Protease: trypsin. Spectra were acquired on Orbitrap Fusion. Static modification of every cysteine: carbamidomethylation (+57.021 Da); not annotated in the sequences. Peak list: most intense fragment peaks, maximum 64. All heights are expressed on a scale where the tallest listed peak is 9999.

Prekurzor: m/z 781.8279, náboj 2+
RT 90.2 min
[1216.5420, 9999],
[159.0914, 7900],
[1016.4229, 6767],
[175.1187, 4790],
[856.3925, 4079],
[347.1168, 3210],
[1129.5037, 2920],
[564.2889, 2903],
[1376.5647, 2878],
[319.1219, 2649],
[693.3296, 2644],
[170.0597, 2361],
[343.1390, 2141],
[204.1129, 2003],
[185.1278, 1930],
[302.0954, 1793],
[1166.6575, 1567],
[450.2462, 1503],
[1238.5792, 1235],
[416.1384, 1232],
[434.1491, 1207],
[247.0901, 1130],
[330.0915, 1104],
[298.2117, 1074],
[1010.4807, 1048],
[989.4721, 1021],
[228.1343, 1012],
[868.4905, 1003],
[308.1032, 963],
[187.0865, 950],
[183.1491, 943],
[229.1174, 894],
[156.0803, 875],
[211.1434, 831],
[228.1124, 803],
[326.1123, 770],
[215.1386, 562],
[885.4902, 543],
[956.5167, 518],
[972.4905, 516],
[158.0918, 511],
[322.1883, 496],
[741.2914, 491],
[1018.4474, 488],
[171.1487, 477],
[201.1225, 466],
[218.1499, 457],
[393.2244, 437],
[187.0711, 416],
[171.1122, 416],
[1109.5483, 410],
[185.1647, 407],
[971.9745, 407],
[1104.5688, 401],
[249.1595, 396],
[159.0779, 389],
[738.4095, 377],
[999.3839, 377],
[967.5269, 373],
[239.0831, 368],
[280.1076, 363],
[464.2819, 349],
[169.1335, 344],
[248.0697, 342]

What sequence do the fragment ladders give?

In neutral form, the 2+ precursor at m/z 781.8279 has a mass of 1561.641 Da.

From a start of water plus a proton (19.018), the y ions read from the C-terminal end:
y1 175.1187: +156.1009 = R
y2 322.1883: +147.0696 = F
y3 393.2244: +71.0361 = A
y4 450.2462: +57.0218 = G
y5 564.2889: +114.0427 = N
y6 693.3296: +129.0407 = E
y7 856.3925: +163.0629 = Y
y8 1016.4229: +160.0304 = C(+57.02)
y9 1129.5037: +113.0808 = L/I
y10 1216.5420: +87.0383 = S
y11 1376.5647: +160.0227 = C(+57.02)
Difference between MH+ and the last y ion: 186.08 = W

b-ion ladder, read starting at the N-terminus, from a single proton (1.007):
b2 347.1168: +346.1095 = tentatively C(+57.02) + W, order unknown
b3 434.1491: +87.0323 = S

The peptide matched here is WCSLCYENGAFR; its mass is calculated as 1561.644 Da. Note that the steps do not separate L from I.

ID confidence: 99%
Ions assigned: 158.0918: y1-NH3, 159.0914: immonium W, 175.1187: y1, 201.1225: int(SL), 248.0697: int(CS), 319.1219: a2, 322.1883: y2, 347.1168: b2, 393.2244: y3, 416.1384: b3-H2O, 434.1491: b3, 450.2462: y4, 564.2889: y5, 693.3296: y6, 856.3925: y7, 1016.4229: y8, 1129.5037: y9, 1216.5420: y10, 1376.5647: y11